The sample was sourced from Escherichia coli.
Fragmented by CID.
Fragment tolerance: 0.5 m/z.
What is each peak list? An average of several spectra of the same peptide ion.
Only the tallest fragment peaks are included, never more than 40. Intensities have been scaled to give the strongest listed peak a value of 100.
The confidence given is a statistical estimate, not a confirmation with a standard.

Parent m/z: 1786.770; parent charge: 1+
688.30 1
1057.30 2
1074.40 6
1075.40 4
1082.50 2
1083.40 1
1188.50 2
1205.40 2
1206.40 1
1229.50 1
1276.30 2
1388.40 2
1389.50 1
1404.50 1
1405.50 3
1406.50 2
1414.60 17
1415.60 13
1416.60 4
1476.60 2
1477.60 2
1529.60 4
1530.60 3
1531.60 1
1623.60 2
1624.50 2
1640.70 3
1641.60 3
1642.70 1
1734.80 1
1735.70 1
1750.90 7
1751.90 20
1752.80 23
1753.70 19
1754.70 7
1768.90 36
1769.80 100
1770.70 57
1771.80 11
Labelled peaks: {"y13": 1414.60, "y13 M+1": 1415.60, "y14": 1529.60, "y14 M+1": 1530.60, "p-H2O": 1768.90, "p-NH3": 1769.80}
Interpretation: QEDANFSNNAMAEAFK
Posterior probability: 0.90
Chemical formula: C75H111N21O28S
Monoisotopic mass: 1785.7628 Da
Protein's organism: Escherichia coli